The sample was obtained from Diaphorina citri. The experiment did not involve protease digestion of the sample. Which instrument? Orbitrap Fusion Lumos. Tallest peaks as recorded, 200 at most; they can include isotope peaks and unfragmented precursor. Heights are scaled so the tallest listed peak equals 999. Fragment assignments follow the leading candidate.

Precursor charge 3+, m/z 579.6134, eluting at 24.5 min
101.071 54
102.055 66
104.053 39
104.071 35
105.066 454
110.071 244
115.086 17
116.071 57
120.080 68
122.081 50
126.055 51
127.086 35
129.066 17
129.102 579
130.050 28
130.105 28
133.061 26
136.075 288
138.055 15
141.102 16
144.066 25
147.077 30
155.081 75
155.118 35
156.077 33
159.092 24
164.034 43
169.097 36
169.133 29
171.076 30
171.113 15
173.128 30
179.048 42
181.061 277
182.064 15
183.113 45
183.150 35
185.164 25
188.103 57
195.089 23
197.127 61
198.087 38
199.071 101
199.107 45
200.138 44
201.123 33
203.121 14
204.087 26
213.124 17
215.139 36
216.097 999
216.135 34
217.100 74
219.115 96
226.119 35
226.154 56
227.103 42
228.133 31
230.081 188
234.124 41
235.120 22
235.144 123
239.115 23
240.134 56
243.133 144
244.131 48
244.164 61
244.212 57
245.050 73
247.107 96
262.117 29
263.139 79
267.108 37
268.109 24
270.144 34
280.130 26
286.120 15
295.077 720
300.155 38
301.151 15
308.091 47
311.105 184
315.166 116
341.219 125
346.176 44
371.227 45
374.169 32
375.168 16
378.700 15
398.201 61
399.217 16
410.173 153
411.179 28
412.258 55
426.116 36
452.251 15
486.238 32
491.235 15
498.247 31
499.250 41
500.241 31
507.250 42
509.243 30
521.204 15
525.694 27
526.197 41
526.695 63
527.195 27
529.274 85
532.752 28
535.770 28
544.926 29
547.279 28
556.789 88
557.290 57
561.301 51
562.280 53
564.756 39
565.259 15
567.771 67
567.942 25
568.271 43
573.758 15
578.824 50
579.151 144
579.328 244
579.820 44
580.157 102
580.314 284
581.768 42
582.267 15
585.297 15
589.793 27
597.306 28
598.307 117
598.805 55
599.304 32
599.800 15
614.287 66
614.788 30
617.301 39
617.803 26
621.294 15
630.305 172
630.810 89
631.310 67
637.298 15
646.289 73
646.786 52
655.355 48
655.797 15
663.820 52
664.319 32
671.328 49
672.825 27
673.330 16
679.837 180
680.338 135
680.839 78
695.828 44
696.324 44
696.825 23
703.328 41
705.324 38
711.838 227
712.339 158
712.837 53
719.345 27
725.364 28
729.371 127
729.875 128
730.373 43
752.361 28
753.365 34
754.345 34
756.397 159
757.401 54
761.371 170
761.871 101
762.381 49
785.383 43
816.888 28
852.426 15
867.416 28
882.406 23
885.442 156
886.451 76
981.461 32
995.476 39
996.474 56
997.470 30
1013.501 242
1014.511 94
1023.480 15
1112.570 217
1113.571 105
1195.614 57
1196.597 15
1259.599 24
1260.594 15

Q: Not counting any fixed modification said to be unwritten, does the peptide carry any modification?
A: Yes, record oxidation on M5.

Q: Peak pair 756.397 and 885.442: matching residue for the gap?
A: The separation is 129.045, consistent with glutamate (E) at residue mass 129.043.

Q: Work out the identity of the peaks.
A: 101.071 (imm(Q)), 102.055 (imm(E)), 104.053 (imm(M)), 110.071 (imm(H)), 136.075 (imm(Y)), 188.103 (a2+), 198.087 (b2-H2O+), 199.071 (b2-NH3+), 216.097 (b2+), 217.100 (b2+ isotope), 243.133 (y2-H2O+), 315.166 (b3+), 375.168 (int M(+15.99)VQ), 378.700 (y6++), 398.201 (y3+), 410.173 (int VYM(+15.99)), 411.179 (int VYM(+15.99) isotope), 498.247 (y8-H2O++), 499.250 (y4+), 507.250 (y8++), 509.243 (int VYM(+15.99)V), 556.789 (y9++), 557.290 (y9++ isotope), 598.307 (y10-CH4SO++), 598.805 (y10-CH4SO++ isotope), 599.304 (y10-CH4SO++ 2nd isotope), 621.294 (y10-H2O++), 630.305 (y10++), 630.810 (y10++ isotope), 631.310 (y10++ 2nd isotope), 655.355 (y5+), 679.837 (y11-CH4SO++), 680.338 (y11-CH4SO++ isotope), 680.839 (y11-CH4SO++ 2nd isotope), 703.328 (y11-NH3++), 711.838 (y11++), 712.339 (y11++ isotope), 712.837 (y11++ 2nd isotope), 729.371 (y12-CH4SO++), 729.875 (y12-CH4SO++ isotope), 730.373 (y12-CH4SO++ 2nd isotope), 752.361 (y12-H2O++), 756.397 (y6+), 757.401 (y6+ isotope), 761.371 (y12++), 761.871 (y12++ isotope), 816.888 (y13-NH3++), 885.442 (y7+), 886.451 (y7+ isotope), 996.474 (y8-NH3+), 997.470 (y8-NH3+ isotope), 1013.501 (y8+), 1014.511 (y8+ isotope), 1112.570 (y9+), 1113.571 (y9+ isotope), 1259.599 (y10+), 1260.594 (y10+ isotope)

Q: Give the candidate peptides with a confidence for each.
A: SQVYM(+15.99)VQETRTHEI (near certain, 99%)

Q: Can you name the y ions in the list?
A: y3, y4, y5, y6, y7, y8, y9, y10, y11 and y12.

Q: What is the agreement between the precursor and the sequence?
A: From the calculated m/z, 579.6139, an error of -0.9 ppm follows.